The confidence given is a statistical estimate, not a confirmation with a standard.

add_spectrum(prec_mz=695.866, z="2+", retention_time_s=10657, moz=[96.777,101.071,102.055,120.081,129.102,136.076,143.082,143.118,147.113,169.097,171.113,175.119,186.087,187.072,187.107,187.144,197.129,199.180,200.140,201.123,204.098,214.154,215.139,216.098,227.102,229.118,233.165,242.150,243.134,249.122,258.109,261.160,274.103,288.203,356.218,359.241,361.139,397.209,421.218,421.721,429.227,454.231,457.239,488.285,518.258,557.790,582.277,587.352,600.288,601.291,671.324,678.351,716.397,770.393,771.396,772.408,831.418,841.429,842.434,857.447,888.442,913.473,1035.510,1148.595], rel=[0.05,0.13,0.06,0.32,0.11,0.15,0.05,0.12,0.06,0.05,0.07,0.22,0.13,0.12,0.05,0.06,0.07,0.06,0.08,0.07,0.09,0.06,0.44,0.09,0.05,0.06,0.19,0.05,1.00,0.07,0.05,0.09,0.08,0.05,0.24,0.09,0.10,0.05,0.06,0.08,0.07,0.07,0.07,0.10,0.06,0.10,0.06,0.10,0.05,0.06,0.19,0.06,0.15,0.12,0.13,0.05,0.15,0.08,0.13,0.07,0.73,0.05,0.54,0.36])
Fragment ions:
m/z 102.055: immonium E
m/z 120.081: immonium F
m/z 175.119: y1
m/z 201.123: int EV-CO
m/z 215.139: a2
m/z 229.118: int EV
m/z 233.165: int LF-CO
m/z 243.134: b2
m/z 261.160: int LF
m/z 288.203: y2
m/z 356.218: b3
m/z 359.241: y3
m/z 488.285: y4
m/z 518.258: y9^2
m/z 587.352: y5
m/z 716.397: y6
m/z 831.418: y7
m/z 888.442: y8
m/z 1035.510: y9
m/z 1148.595: y10
Peptide: IELFGDEVEAIR 99%
PTMs: none | Monoisotopic mass: 1389.7140 Da | Matched intensity: 58% | Backbone bonds with an ion: 10 of 11 | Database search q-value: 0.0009 | Residues the ladder does not order: I1-E2

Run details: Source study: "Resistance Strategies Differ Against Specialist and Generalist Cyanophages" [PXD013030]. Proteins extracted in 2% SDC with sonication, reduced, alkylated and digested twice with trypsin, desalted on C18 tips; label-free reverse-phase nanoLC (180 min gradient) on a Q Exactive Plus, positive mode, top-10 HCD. Sample conditions: organism: Synechococcus; treatment: cyanophage infection. Proteins were digested with trypsin. For these spectra the fragmentation method was HCD.